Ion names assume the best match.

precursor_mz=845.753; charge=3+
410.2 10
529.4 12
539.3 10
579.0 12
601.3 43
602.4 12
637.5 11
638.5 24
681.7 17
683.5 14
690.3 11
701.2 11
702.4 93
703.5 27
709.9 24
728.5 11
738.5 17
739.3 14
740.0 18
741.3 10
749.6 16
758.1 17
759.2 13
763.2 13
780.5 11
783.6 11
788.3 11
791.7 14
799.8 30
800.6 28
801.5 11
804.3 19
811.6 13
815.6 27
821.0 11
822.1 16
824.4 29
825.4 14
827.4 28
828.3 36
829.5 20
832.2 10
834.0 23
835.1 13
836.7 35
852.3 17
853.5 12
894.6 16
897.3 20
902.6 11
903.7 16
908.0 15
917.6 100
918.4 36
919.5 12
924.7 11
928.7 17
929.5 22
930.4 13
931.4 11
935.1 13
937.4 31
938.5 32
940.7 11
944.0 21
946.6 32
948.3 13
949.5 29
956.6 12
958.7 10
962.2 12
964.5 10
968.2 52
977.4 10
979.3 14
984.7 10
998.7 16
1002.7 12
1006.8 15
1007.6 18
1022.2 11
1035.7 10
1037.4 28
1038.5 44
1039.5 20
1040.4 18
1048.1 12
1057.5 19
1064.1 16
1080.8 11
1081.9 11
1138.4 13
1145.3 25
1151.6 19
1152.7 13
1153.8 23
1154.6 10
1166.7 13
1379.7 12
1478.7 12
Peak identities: 601.3 y5, 702.4 y6, 815.6 y7, 929.5 y8, 1057.5 y9, 579.0 y10²⁺, 749.6 y13²⁺, 799.8 y14²⁺, 949.5 y16²⁺, 410.2 b3, 824.4 b6, 937.4 b7, 1038.5 b8, 1379.7 b11, 690.3 b11²⁺, 1478.7 b12, 740.0 b12²⁺, 917.6 b15²⁺, 968.2 b16²⁺, 602.4 y5 isotope, 703.5 y6 isotope, 825.4 b6 isotope, 930.4 y8 isotope, 1039.5 b8 isotope
Potential peptides:
1. DYMIDWITNQVVQNITPDLEK [almost certain, 99%]
PTMs: none
Elemental formula: C113H175N27O37S
Theoretical neutral mass: 2534.2363 Da
Residues whose order the peaks leave open: D1-M3, I4-D5, N9-V11, P17-K21

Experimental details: Sample organism: Magallana gigas. Sample details: material: gill mitochondria; extract: phosphoprotein-enriched mitochondrial proteins. Peptides were produced with trypsin as the protease. Fragment tolerance: 0.5 m/z.